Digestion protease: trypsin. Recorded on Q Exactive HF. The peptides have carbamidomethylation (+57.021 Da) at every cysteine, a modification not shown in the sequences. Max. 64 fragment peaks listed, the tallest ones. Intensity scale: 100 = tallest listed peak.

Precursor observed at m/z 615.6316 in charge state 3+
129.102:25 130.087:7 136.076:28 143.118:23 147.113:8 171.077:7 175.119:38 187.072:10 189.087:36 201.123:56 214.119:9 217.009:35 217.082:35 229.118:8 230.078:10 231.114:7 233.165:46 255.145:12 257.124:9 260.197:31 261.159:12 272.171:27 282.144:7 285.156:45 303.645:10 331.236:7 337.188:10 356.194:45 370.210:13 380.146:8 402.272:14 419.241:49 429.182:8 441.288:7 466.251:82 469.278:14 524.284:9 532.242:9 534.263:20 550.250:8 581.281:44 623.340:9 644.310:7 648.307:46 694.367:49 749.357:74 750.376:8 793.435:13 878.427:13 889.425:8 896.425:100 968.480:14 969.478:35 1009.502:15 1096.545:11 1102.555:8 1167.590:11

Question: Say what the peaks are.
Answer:
y1 +R	175.119
y2 +P	272.171
y3 +F	419.241
y4 +D	534.263
y5 +N	648.307
y7 +FT	896.425
y8 +I	1009.502
y10 +AS	1167.590
b2 +SE	217.082
b3 +Y	380.146
b5 +GL	550.250
b7 +QA	749.357
b10 +SIF	1096.545
y2-17	255.145
y7-18	878.427
b5-18	532.242
a2	189.087
int(SI)	201.123
int(ND)	230.078
int(IF-28)	233.165
int(IF)	261.159
int(GLQA)	370.210
Y immonium	136.076

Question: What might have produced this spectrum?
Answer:
#1 SEYGLQASIFTNDFPR - 0.99